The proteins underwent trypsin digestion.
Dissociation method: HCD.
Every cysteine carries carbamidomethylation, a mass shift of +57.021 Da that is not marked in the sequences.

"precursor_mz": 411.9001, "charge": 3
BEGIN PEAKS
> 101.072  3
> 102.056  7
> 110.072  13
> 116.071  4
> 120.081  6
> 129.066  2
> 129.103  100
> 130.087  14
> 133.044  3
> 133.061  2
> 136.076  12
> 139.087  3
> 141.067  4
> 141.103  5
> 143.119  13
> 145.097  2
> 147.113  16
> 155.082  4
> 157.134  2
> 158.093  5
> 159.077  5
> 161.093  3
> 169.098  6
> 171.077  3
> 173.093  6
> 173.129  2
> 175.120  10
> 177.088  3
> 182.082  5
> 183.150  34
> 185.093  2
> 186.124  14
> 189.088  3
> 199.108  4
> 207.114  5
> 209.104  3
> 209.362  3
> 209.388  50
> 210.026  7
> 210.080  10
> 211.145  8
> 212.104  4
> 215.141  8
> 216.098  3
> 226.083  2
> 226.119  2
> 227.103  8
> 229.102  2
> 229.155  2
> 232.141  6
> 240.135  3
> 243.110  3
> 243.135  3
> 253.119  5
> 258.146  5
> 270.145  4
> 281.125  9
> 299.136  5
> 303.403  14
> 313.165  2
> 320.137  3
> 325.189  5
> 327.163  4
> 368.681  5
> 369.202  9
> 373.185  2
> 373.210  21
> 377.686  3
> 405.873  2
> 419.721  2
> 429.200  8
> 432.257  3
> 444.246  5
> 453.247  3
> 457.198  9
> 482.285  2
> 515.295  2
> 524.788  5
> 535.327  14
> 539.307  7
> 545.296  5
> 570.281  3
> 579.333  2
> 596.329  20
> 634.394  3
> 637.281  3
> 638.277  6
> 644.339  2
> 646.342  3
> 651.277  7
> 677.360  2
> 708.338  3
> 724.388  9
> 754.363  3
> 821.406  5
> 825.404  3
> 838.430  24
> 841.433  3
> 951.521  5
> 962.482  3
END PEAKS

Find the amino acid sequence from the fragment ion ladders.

Neutral precursor mass: 1232.678 Da, from m/z 411.9001 at charge 3+.

The y ions, taken from the C-terminus, build up from water plus a proton (19.018):
y1 175.120: +156.102 = R
y2 232.141: +57.021 = G
y3 369.202: +137.061 = H
y4 482.285: +113.083 = L/I
y5 539.307: +57.022 = G
y6 596.329: +57.022 = G
y7 724.388: +128.059 = Q
y8 838.430: +114.042 = N
y9 951.521: +113.091 = L/I
The last y ion falls 282.16 short of MH+, which corresponds to an unread stretch

Result: <gap 282.16>LNQGGLHGR, incomplete where a mass is shown. L stands for leucine or isoleucine, which have the same mass.

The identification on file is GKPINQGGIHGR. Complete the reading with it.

The gap of 282.16 is GKP, calculated 282.169.
Total: 1232.674 Da calculated, 1232.678 Da from the precursor.

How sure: near certain, 99%
Marked peaks: 838.430 y_8; 596.329 y_6; 186.124 b_2; 110.072 imm. H; 175.120 y_1; 369.202 y_3; 724.388 y_7; 539.307 y_5; 232.141 y_2; 169.098 b_2-NH3; 158.093 y_1-NH3; 524.788 y_10++; 821.406 y_8-NH3; 951.521 y_9; 101.072 imm. Q; 419.721 y_8++; 482.285 y_4